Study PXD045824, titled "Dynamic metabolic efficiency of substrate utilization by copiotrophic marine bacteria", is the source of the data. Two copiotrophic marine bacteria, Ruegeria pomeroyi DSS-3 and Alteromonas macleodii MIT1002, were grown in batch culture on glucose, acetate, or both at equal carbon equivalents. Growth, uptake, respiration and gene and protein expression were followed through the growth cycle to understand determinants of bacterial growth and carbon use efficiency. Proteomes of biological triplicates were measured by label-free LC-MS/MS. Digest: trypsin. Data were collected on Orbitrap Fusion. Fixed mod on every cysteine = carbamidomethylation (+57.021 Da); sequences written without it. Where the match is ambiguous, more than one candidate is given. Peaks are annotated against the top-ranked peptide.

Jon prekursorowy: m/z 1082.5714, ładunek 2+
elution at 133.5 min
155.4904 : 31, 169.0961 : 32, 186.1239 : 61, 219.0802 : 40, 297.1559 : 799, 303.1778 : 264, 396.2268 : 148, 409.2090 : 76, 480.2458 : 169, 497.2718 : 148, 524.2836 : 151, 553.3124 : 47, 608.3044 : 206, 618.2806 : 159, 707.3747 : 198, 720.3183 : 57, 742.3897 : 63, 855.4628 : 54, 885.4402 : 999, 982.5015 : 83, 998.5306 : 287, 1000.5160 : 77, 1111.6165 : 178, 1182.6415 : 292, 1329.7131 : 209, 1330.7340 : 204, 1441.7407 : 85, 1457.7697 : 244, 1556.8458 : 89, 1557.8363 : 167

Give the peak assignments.
169.0961	int PA
297.1559	int PAQ
303.1778	y3
396.2268	int PAQV
409.2090	b4
480.2458	b5
524.2836	int PAQVQ
608.3044	b6
618.2806	y6
707.3747	b7
885.4402	y9
982.5015	b9
998.5306	y10
1111.6165	y11
1182.6415	y12
1329.7131	y13
1457.7697	y14
1556.8458	y15
1557.8363	y15 iso1

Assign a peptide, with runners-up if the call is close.
(-17.03)-QVTPAQVQFALLPAVAEDAGR (0.99)

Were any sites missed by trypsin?
None were missed.

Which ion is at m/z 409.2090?
The ion observed at m/z 409.2090 is b4. It represents the first 4 residues (QVTP), charge 1+.

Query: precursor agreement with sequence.
theoretical_mz=1082.5735; error=-1.9 ppm.